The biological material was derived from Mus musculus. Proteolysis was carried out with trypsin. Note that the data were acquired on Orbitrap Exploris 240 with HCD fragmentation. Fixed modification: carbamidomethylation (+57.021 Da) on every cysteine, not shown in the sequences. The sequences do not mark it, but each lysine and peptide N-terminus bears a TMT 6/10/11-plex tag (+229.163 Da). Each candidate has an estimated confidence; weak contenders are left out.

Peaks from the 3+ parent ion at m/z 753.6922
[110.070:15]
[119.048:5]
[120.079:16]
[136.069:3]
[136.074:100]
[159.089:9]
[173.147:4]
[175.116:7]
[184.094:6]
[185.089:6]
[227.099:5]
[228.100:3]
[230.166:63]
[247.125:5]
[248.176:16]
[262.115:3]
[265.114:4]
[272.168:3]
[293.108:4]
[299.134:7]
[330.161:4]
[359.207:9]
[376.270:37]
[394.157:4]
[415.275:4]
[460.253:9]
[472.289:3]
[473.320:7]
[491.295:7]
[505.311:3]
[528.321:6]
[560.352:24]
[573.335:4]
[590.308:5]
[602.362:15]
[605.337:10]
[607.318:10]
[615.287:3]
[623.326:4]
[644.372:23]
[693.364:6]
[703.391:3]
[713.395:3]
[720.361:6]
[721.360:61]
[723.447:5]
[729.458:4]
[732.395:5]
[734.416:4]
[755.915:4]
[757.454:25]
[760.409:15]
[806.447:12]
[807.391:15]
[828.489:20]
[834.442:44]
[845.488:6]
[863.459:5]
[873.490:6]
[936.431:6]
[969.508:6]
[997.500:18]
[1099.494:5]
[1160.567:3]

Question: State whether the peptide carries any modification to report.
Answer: None.

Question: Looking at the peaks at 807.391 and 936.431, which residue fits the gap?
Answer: A difference of 129.040 is observed; it matches glutamate (E), residue mass 129.043.

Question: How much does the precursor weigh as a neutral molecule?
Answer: 2258.055 Da, i.e. (m/z − 1.00728) × 3.

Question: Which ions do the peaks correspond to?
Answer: y1 376.270 | y2 491.295 | y3 605.337 | y4 720.361 | y5 807.391 | y6 936.431 | y7 1099.494 | b1 359.207 | b2 460.253 | b3 607.318 | b4 721.360 | b5 834.442 | b6 997.500 | b7 1160.567 | a4 693.364 | a5 806.447 | a6 969.508 | internal FN 262.115 | internal YE-CO 265.114 | internal YE 293.108 | Imm-F 120.079 | Imm-Y 136.074 | tag ion 230.166

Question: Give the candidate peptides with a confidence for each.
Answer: ETFNLYYYESDNDK, 99%

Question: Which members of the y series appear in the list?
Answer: y1, y2, y3, y4, y5, y6 and y7.